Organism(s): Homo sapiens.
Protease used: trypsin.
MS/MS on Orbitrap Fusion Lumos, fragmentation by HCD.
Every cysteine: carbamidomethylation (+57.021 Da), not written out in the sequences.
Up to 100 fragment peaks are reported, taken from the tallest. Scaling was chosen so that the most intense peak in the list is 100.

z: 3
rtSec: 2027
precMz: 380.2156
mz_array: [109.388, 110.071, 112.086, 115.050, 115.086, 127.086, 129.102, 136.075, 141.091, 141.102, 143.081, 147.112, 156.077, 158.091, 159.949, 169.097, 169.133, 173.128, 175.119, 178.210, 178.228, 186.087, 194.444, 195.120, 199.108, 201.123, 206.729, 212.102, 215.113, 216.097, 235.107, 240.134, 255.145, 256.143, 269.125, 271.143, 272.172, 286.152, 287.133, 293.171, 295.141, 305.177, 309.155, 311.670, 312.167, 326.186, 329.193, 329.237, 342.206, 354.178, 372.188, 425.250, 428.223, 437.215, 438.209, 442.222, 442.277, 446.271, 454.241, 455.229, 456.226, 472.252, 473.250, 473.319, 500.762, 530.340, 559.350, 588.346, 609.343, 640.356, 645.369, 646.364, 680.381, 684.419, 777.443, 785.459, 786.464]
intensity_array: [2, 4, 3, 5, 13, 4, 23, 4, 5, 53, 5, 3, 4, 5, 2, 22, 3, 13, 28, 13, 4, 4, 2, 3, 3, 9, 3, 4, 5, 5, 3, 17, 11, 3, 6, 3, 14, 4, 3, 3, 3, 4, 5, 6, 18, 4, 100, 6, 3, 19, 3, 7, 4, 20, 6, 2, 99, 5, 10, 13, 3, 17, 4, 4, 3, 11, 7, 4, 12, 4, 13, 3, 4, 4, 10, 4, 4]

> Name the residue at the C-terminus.
R, that is, arginine.

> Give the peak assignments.
175.119: y1 +R, 272.172: y2 +P, 329.193: y3 +G, 442.277: y4 +I, 684.419: y5 +K(gg), 785.459: y6 +T, 169.097: b2 +PA, 240.134: b3 +A, 354.178: b4 +N, 455.229: b5 +T, 158.091: y1-NH3, 255.145: y2-NH3, 312.167: y3-NH3, 425.250: y4-NH3, 437.215: b5-H2O, 141.102: a2, 115.086: internal AA-CO, 143.081: internal AA, 186.087: internal AN, 216.097: internal NT, 269.125: internal ANT-H2O, 287.133: internal ANT, 112.086: R-NH3 immonium, 786.464: y6 isotope

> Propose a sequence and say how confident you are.
PAANTK(gg)IGPR, probability 99%

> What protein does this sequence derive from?
Small ribosomal subunit protein eS8 (RPS8, P62241), residues 32 to 41.

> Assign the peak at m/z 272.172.
The m/z 272.172 peak is y2, meaning the last 2 residues (PR), charge 1+.